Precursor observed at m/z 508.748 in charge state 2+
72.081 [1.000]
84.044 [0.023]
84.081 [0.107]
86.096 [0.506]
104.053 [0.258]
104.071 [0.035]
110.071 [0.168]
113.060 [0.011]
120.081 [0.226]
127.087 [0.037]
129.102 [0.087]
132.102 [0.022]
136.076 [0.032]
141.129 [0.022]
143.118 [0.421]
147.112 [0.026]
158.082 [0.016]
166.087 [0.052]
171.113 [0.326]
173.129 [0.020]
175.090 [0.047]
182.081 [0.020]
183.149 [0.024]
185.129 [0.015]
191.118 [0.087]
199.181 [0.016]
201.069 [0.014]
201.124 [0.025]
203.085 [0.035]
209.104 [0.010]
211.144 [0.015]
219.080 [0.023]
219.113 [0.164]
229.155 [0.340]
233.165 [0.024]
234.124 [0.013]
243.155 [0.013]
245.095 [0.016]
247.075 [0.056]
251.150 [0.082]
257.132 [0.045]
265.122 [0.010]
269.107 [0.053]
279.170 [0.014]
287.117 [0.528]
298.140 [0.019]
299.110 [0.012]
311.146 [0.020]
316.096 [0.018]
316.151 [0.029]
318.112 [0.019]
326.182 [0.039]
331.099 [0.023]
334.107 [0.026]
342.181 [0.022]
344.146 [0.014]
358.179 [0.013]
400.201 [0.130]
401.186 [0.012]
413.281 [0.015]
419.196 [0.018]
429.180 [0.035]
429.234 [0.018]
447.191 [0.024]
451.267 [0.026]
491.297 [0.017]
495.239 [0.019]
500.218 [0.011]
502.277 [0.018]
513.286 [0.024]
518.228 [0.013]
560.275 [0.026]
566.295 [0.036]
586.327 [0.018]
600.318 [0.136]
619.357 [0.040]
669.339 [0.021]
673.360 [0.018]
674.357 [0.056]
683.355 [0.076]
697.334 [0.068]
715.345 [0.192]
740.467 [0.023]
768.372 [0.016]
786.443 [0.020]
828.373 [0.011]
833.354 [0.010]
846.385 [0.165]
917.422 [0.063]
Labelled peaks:
mz,ion
287.117,y2
400.201,y3
513.286,y4
600.318,y5
715.345,y6
358.179,y6++
846.385,y7
917.422,y8
171.113,b2
269.107,y2-H2O
697.334,y6-H2O
828.373,y7-H2O
143.118,a2
173.129,internal-SI-CO
175.090,internal-AM-CO
201.124,internal-SI
203.085,internal-AM
219.080,internal-MD-CO
247.075,internal-MD
251.150,internal-IH
298.140,internal-DSI-H2O
316.096,internal-MDS-H2O
316.151,internal-DSI
318.112,internal-AMD
334.107,internal-MDS
429.234,internal-DSII
447.191,internal-MDSI
451.267,internal-SIIH
72.081,V immonium
86.096,L/I immonium
104.053,M immonium
110.071,H immonium
First choice: VAMDSIIHM (very high)
Mods: none
Calculated monoisotopic mass: 1015.4831 Da
Intensity explained: 67%
Stretches of unproven order: H8-M9

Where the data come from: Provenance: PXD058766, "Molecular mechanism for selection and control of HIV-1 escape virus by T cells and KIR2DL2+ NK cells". Species in the dataset: Homo sapiens and Human immunodeficiency virus 1. Experimental condition: strain: CD4.221-C*12:02; material: B lymphoblastoid cells; treatment: HIV-1 NL4-3 PolV472A infection; genotype: virus Pol V472A mutant; time: 3 days post infection; extract: HLA class I peptides (W6/32 immunoprecipitation); fraction: even fraction pool. Measurement was carried out with no protease digestion. Data were collected on Q Exactive HF.